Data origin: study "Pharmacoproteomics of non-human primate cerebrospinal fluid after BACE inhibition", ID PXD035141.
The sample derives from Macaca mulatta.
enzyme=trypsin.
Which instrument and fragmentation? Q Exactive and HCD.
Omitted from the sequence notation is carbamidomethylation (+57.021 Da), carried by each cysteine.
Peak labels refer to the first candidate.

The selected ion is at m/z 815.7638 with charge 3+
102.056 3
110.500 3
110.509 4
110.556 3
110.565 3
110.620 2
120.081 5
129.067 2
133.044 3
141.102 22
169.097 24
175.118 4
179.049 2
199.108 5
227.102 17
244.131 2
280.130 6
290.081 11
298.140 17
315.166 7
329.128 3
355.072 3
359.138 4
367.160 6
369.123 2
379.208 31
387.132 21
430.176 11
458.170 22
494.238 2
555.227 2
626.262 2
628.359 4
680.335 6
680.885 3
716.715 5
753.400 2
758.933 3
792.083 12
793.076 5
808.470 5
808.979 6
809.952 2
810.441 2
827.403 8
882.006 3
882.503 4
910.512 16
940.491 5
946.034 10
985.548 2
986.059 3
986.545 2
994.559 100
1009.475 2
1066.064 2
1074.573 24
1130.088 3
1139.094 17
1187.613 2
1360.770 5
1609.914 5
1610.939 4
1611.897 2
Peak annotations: 102.056 E immonium, 120.081 F immonium, 129.067 AG internal, 133.044 C(cam) immonium, 141.102 a2, 169.097 b2, 175.118 y1, 199.108 PE-CO internal, 227.102 PE internal, 280.130 b3-H2O, 290.081 EC internal, 298.140 b3, 329.128 CPA internal, 369.123 PEC-H2O internal, 379.208 y3, 387.132 PEC internal, 430.176 a4, 458.170 b4, 494.238 y4, 555.227 b5, 626.262 b6, 628.359 PAGFVR internal, 680.335 y6, 680.885 y12 2+, 716.715 y19 3+, 753.400 b14 2+, 758.933 y13 2+, 792.083 y21 3+, 808.470 y14 2+, 827.403 y7, 882.006 y15 2+, 882.503 y15 2+ isotope, 910.512 y16 2+, 940.491 y8, 946.034 y17 2+, 985.548 y18-H2O 2+, 994.559 y18 2+, 1066.064 y19-NH3 2+, 1074.573 y19 2+, 1130.088 y20-H2O 2+, 1139.094 y20 2+, 1187.613 y21 2+, 1360.770 y12
Candidates: {"APECPAGFVRPPLIIFSVDGFR": "confident"}
Modified residues: only the fixed ones
Calculated monoisotopic mass: 2444.2675 Da
Mass error: +0.9 ppm
Cleavages seen: 16 of 21
From protein: Autotaxin (ENPP2, F6YGP1)
Position in protein: 248-269
Protein's organism: Macaca mulatta
Neutral mass: 2444.270 Da
Order not shown by the fragments: P11-I14, S17-V18, G20-F21